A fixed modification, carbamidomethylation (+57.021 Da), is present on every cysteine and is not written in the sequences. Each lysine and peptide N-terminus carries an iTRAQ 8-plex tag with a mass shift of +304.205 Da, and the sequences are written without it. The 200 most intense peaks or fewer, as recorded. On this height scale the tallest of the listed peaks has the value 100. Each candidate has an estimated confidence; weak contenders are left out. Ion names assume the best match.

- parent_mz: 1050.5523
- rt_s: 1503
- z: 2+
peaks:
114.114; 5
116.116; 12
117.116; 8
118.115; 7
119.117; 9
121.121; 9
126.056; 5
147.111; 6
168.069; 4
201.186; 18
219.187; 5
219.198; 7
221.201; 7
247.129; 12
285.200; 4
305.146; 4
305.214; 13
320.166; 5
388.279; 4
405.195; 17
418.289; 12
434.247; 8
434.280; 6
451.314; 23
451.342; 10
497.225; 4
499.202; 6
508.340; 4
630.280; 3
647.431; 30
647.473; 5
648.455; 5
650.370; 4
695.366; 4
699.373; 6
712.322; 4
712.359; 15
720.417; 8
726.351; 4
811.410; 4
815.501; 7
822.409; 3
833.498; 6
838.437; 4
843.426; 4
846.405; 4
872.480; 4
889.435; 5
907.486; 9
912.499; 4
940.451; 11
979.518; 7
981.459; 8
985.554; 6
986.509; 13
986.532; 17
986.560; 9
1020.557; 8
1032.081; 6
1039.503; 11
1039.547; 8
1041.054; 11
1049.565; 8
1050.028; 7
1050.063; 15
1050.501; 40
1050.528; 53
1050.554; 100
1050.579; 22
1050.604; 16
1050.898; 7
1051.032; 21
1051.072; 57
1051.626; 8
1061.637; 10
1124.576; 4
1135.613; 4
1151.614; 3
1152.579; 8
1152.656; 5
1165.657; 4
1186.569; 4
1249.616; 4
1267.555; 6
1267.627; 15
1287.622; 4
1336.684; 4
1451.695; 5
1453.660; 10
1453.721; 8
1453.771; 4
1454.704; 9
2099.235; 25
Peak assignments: 451.314 y1 +K | 647.431 y3 +PV | 833.498 y5 +AD | 434.247 b1 +E | 811.410 b4 +YDV | 940.451 b5 +E | 1039.503 b6 +V | 1152.579 b7 +I | 1267.627 b8 +D | 1453.721 b10 +AD | 815.501 y5-H2O | 1249.616 b8-H2O | 114.114 tag reporter | 116.116 tag reporter | 117.116 tag reporter | 118.115 tag reporter | 119.117 tag reporter | 121.121 tag reporter
Peptide matches:
- EYDVEVIDADPVK (confident)
PTMs: only the fixed ones
Formula: C80[13C]14H150N20[15N]2O31
Error: -16.5 ppm
Share of listed intensity explained: 19%
Cleavages seen: 8 of 12
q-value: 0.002
Order not fixed by the main ion series: Y2-V4, A9-D10, P11-V12

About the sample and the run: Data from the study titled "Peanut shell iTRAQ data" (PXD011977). The sample is from Arachis hypogaea. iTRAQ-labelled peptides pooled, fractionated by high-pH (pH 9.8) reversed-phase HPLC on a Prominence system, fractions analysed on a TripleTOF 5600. Conditions of this sample: run type: fraction series; material: shell; extract: high-pH reversed-phase peptide fraction; itraq channels: mixed treatment conditions. Proteolytic enzyme: trypsin. Instrument = TripleTOF 5600.